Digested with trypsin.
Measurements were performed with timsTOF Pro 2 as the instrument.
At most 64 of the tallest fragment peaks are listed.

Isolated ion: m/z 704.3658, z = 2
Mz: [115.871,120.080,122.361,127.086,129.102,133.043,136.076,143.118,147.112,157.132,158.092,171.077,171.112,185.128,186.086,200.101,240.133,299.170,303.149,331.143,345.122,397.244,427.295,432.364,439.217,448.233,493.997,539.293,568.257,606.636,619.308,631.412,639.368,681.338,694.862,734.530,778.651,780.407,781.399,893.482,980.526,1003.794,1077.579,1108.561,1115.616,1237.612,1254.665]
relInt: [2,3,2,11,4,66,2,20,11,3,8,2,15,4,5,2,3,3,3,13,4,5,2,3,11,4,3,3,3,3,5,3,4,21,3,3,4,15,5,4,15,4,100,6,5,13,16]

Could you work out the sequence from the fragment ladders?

Neutral precursor mass: 1406.717 Da, from m/z 704.3658 at charge 2+.

y series (read from the C-terminus; start 19.018, water plus a proton):
y1 147.112: +128.094 = K
y3 439.217: +292.105 = maybe E + Y; order not shown
y4 568.257: +129.040 = E
y5 681.338: +113.081 = L/I
y6 780.407: +99.069 = V
y7 893.482: +113.075 = L/I
y8 980.526: +87.044 = S
y9 1077.579: +97.053 = P
y10 1237.612: +160.033 = C(+57.02)
MH+ minus the last y ion: 170.11 = maybe A + V, or G + L/I; order not shown

b series, read from the N-terminus, beginning at a proton (1.007):
b2 171.112: +170.105 = maybe A + V, or G + L/I; order not shown
b3 331.143: +160.031 = C(+57.02)

Reading, N- to C-terminus: <gap 170.105>C(cam)PSLVLE<gap 292.105>K (unresolved stretches are given as masses). L stands for leucine or isoleucine, which have the same mass.

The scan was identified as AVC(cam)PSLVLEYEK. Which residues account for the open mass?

Gap 170.105 -> AV (170.106)
Gap 292.105 -> YE (292.106)
Whole peptide: calculated 1406.712 Da, measured 1406.717.

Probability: 99%
Peak labels: 129.102 -> y1-H2O; 133.043 -> imm C(cam); 136.076 -> imm Y; 143.118 -> a2; 147.112 -> y1; 171.112 -> b2; 303.149 -> a3; 331.143 -> b3; 345.122 -> C(cam)PS internal; 397.244 -> PSLV internal; 439.217 -> y3; 539.293 -> y9^2; 568.257 -> y4; 619.308 -> y10^2; 639.368 -> PSLVLE internal; 681.338 -> y5; 780.407 -> y6; 893.482 -> y7; 980.526 -> y8; 1077.579 -> y9; 1237.612 -> y10